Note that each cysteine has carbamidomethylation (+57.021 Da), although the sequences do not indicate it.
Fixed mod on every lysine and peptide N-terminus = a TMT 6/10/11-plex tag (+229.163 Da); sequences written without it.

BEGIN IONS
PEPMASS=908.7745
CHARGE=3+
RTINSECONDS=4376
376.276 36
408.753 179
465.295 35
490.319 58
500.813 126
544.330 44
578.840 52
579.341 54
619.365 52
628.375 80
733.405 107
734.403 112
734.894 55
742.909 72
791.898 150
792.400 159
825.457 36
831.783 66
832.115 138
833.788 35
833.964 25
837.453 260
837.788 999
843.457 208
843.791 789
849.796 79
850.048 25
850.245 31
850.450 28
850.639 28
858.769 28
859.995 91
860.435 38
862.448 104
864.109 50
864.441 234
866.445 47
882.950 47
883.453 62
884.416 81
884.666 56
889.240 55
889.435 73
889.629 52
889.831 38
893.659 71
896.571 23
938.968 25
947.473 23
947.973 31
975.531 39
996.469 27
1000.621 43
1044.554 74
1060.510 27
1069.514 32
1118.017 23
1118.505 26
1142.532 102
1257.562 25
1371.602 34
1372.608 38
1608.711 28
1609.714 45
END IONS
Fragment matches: 376.276 -> y1; 408.753 -> b3^2; 465.295 -> b4^2; 490.319 -> y2; 500.813 -> b5^2; 544.330 -> b6^2; 578.840 -> b7-H3PO4^2; 579.341 -> b7-H3PO4^2 M+1; 619.365 -> y3; 628.375 -> b8-H3PO4^2; 733.405 -> y4; 742.909 -> b10-H3PO4^2; 791.898 -> b10^2; 792.400 -> b10^2 M+1; 862.448 -> y5; 882.950 -> b12-H3PO4^2; 883.453 -> b12-H3PO4^2 M+1; 947.473 -> b13-H3PO4^2; 947.973 -> b13-H3PO4^2 M+1; 975.531 -> y6; 996.469 -> b13^2; 1000.621 -> b5; 1044.554 -> y7-H3PO4; 1142.532 -> y7; 1257.562 -> y8; 1371.602 -> y9; 1372.608 -> y9 M+1
Proposed peptide: KNDLASS[+79.9663]VNDS[+79.9663]IENENK
Match confidence: strong, 90%
Lower-ranked matches: KNDLAS[+79.9663]SVNDS[+79.9663]IENENK, very weak, 5%
The fragments leave the site open.
Elemental formula: C99[13C]12H187N26[15N]3O45P2 | Precursor error: -0.3 ppm | Intensity explained: 31% | Order not fixed by the main ion series: K1-D3, S7-V8

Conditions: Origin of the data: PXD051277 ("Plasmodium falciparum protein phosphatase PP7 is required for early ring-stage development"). Sample from Plasmodium falciparum 3D7. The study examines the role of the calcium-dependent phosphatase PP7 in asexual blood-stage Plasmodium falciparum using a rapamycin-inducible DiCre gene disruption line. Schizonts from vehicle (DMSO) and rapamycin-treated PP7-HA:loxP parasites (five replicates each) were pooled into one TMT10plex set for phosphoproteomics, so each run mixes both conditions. The protease used was trypsin. Recorded with CID fragmentation (instrument: Orbitrap Eclipse).